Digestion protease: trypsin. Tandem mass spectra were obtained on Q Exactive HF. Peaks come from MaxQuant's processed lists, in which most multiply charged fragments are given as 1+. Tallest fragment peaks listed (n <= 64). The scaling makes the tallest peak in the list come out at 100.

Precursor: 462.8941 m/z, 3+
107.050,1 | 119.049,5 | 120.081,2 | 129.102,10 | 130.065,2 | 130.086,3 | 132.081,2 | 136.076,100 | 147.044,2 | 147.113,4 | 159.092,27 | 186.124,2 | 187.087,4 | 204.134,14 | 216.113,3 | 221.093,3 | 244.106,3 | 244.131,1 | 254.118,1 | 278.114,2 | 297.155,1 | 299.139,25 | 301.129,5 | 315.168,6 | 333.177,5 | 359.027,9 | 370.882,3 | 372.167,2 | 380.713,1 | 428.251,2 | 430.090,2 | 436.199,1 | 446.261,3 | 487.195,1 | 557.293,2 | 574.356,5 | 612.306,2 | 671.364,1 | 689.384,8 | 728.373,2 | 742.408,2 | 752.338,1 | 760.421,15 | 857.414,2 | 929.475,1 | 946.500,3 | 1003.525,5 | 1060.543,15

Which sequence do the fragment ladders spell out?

Precursor neutral mass is 1385.660 Da (m/z 462.8941, charge state 3+).

In the y series, reading runs from the C-terminus and begins at water plus a proton (19.018):
y1 147.113: +128.095 = K
y2 204.134: +57.021 = G
y3 333.177: +129.043 = E
y4 446.261: +113.084 = L/I
y5 574.356: +128.095 = K
y6 689.384: +115.028 = D
y7 760.421: +71.037 = A
y8 946.500: +186.079 = W
y9 1003.525: +57.025 = G
y10 1060.543: +57.018 = G
The last y ion falls 326.12 short of MH+, which corresponds to perhaps Y + Y

So far the sequence reads <326.12>GGWADKLEGK, with masses in place of the unread parts. I and L are not distinguished.

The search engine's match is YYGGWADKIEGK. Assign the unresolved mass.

326.12 Da is YY, whose residues add up to 326.127.
Whole peptide: calculated 1385.662 Da, measured 1385.660.

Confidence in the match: 99%
Identified fragments: 129.102 (y1-H2O) | 130.086 (y1-NH3) | 136.076 (immonium Y) | 147.113 (y1) | 159.092 (immonium W) | 186.124 (y2-H2O) | 204.134 (y2) | 216.113 (internal GW-CO) | 221.093 (internal YG) | 244.106 (internal GW) | 244.131 (internal DK) | 278.114 (internal YGG) | 299.139 (a2) | 301.129 (internal GGW) | 315.168 (y3-H2O) | 333.177 (y3) | 372.167 (internal GGWA) | 380.713 (y7++) | 428.251 (y4-H2O) | 446.261 (y4) | 574.356 (y5) | 612.306 (y11++) | 689.384 (y6) | 742.408 (y7-H2O) | 760.421 (y7) | 929.475 (y8-NH3) | 946.500 (y8) | 1003.525 (y9) | 1060.543 (y10)